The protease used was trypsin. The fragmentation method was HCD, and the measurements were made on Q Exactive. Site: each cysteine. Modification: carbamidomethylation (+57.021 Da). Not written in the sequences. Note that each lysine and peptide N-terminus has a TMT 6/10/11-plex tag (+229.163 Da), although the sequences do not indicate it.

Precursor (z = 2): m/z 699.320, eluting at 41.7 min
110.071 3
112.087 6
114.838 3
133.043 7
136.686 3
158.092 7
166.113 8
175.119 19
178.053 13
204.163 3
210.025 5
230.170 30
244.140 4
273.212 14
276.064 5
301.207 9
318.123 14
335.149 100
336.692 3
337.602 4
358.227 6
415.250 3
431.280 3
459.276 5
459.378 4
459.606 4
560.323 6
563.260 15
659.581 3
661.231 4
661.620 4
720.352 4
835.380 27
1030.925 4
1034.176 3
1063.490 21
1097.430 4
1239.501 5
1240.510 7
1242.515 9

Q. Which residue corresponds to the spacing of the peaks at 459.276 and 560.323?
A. The spacing of 101.047 matches threonine (T), whose residue mass is 101.048.

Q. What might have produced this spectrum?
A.
1. AGTTCDLDCR [99%]

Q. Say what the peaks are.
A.
immonium R-NH3	112.087
immonium C(cam)	133.043
y1-NH3	158.092
y1	175.119
cleaved tag	230.170
a1	273.212
int. CD	276.064
b1	301.207
y2-NH3	318.123
y2	335.149
b2	358.227
a3	431.280
b3	459.276
b4	560.323
y4	563.260
b5	720.352
b6	835.380
b8	1063.490
y9	1097.430

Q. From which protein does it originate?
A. Multiple epidermal growth factor-like domains protein 6 (Megf6, Q80V70), residues 1501 to 1510.

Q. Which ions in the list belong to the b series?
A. b1, b2, b3, b4, b5, b6 and b8.

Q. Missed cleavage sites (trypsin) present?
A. Zero.